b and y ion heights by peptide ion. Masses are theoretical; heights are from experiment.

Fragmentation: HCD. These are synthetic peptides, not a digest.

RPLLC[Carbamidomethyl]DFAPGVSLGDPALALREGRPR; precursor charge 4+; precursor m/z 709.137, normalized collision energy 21
243.151	1	y4^2
367.245	1	b3
378.197	2	b6^2
412.583	4	y11^3
442.265	1	y7^2
450.925	1	y12^3
451.731	8	b7^2
477.783	1	y8^2
480.329	1	b4
485.294	1	y4
487.250	20	b8^2
507.627	2	y14^3
534.325	1	y9^2
535.776	2	b9^2
536.637	6	y15^3
564.287	6	b10^2
569.660	2	y16^3
569.844	1	y10^2
613.821	11	b11^2
618.370	10	y11^2
621.018	100	y18^3
640.360	1	b5
644.697	6	y19^3
657.337	7	b12^2
675.884	4	y12^2
693.720	1	y20^3
704.394	31	y13^2
713.879	2	b13^2
732.062	1	y21^3
742.390	1	b14^2
755.387	2	b6
760.936	7	y14^2
799.903	1	b15^2
804.452	18	y15^2
853.987	2	y16^2
882.497	4	y17^2
902.455	4	b7
931.024	16	y18^2
966.542	1	y19^2
973.492	20	b8
1127.567	2	b10
1226.635	1	b11
1313.667	1	b12
1598.800	1	b15

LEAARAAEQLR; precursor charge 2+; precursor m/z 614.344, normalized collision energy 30
175.119	48	y1
243.134	25	b2
288.203	15	y2
314.171	10	b3
416.262	22	y3
457.762	3	y8^2
470.746	7	b9^2
493.281	100	y9^2
541.309	4	b5
545.304	3	y4
557.802	3	y10^2
612.346	4	b6
616.341	10	y5
683.383	4	b7
687.378	25	y6
812.426	22	b8
940.485	21	b9
1053.569	22	b10

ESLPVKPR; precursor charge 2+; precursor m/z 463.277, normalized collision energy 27
175.119	1	y1
217.082	14	b2
272.172	9	y2
298.698	69	y5^2
330.166	2	b3
355.240	18	y6^2
398.756	8	y7^2
400.267	9	y3
427.219	1	b4
499.335	7	y4
596.388	100	y5
709.472	5	y6
796.504	2	y7

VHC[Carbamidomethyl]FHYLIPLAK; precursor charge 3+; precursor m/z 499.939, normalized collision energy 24
147.113	15	y1
214.647	1	y4^2
218.150	9	y2
237.135	33	b2
341.150	27	b5^2
397.165	2	b3
409.263	7	y7^2
422.682	30	b6^2
428.287	41	y4
477.792	7	y8^2
479.224	25	b7^2
535.766	28	b8^2
541.371	20	y5
544.234	2	b4
551.326	6	y9^2
584.292	11	b9^2
631.342	100	y10^2
640.834	19	b10^2
654.455	25	y6
676.353	4	b11^2
681.293	17	b5
699.871	34	y11^2
817.518	20	y7
844.356	5	b6
954.577	2	y8
957.440	4	b7
1070.524	16	b8

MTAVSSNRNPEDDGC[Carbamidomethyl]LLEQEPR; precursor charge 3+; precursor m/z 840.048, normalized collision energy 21
233.095	29	b2
272.172	37	y2
304.133	35	b3
401.214	17	y3
403.201	34	b4
490.233	9	b5
522.761	10	y8^2
529.273	28	y4
594.277	14	b11^2
651.791	13	b12^2
658.315	35	y5
666.298	10	y11^2
691.308	10	b7
709.304	10	b13^2
737.815	16	b14^2
771.400	54	y6
779.346	45	y13^2
836.368	13	y14^2
874.372	19	b16^2
884.484	15	y7
914.418	11	y15^2
961.452	32	b9
995.436	12	b18^2
1014.956	27	y17^2
1044.514	11	y8
1058.472	100	y18^2
1059.465	81	b19^2
1101.536	17	y9
1108.006	33	y19^2
1123.986	11	b20^2
1143.524	53	y20^2
1187.547	9	b11
1194.048	19	y21^2
1216.563	12	y10
1331.590	15	y11

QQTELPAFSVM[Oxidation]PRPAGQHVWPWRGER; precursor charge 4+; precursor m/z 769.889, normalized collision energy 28
175.119	5	y1
257.124	8	b2
358.172	2	b3
487.215	3	b4
600.299	1	b5
659.332	1	y16^3
692.355	1	y17^3
697.352	1	b6
721.366	4	y18^3
751.377	2	b13^2
770.388	100	y19^3
794.068	3	y20^3
800.416	2	y6
826.418	100	y21^3
864.113	14	y22^3
940.810	15	y24^3

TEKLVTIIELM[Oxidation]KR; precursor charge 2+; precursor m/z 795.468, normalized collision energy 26
175.119	77	y1
231.098	15	b2
359.193	27	b3
472.277	81	b4
571.345	60	b5
680.423	68	y11^2
692.376	31	y5
785.477	26	b7
898.561	13	b8
918.544	38	y7
1019.592	100	y8
1118.660	79	y9
1231.744	40	y10

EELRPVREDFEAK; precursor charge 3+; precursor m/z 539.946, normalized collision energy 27
147.113	10	y1
218.150	34	y2
259.092	1	b2
440.754	1	b7^2
447.719	1	y7^2
494.261	4	y4
505.275	1	b8^2
528.278	2	b4
545.780	6	y9^2
562.788	16	b9^2
609.288	1	y5
636.323	5	b10^2
680.373	3	y11^2
700.844	100	b11^2
736.362	36	b12^2
738.330	1	y6

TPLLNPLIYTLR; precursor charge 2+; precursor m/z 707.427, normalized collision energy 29
175.119	17	y1
199.108	17	b2
312.192	45	b3
425.276	32	b4
438.271	10	y7^2
495.293	5	y8^2
539.319	32	b5
552.314	11	y4
656.903	27	y11^2
875.535	100	y7
989.578	65	y8
1102.662	22	y9
1215.746	13	y10